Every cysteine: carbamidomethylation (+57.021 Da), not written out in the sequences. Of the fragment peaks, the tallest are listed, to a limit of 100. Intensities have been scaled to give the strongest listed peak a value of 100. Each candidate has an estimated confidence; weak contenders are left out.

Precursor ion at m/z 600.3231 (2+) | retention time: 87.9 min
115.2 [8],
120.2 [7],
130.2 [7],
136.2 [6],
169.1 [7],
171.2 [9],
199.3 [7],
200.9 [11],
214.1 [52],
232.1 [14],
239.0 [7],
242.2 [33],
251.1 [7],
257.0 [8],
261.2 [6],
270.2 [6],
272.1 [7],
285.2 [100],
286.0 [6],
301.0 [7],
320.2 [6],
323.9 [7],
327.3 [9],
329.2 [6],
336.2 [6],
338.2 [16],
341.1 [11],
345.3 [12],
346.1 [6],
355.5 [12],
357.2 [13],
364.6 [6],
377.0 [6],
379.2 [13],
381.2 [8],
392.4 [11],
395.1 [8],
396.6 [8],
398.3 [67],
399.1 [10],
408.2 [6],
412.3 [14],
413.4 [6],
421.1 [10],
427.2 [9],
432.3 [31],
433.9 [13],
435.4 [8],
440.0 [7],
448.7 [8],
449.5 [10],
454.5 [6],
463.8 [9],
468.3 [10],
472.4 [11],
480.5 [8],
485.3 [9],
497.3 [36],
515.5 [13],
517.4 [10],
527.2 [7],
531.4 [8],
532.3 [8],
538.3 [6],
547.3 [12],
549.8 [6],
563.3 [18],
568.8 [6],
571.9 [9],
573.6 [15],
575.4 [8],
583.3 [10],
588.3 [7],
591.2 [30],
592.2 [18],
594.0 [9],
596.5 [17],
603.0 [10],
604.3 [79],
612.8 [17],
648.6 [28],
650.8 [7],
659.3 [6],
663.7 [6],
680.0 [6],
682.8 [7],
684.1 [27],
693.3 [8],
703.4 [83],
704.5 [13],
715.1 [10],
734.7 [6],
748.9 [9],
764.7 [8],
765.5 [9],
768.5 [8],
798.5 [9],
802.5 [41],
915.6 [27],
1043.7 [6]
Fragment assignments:
mz,ion
232.1,y2 +GR
432.3,y4 +AE
547.3,y5 +D
604.3,y6 +G
703.4,y7 +V
802.5,y8 +V
915.6,y9 +L
1043.7,y11 +GA
214.1,b2 +(carb)-IG
285.2,b3 +A
398.3,b4 +L
497.3,b5 +V
596.5,b6 +V
768.5,b8 +GD
591.2,precursor-H2O++
399.1,b4 13C
704.5,y7 13C
Potential peptides:
* (carb)-IGALVVGDAEGR [very likely, 85%]
Backbone bonds with an ion: 9 of 11 | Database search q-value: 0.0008 | Protein: CBS domain-containing protein (KEC54_12770, A0AAX3WL81) | Position in protein: 35-46 | Organism: Methylorubrum extorquens | Precursor neutral mass: 1198.632 Da | Order not fixed by the main ion series: A9-E10, G11-R12

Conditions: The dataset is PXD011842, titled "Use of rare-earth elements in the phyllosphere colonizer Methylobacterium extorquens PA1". Species: Methylorubrum extorquens PA1. Sample conditions: strain: PA1; material: bacterial cells; setting: in planta (Arabidopsis thaliana phyllosphere). Digestion enzyme: trypsin. For these measurements the instrument was Orbitrap Fusion and fragmentation was done by HCD. Fragments were measured at unit resolution, so match them within 0.5 m/z.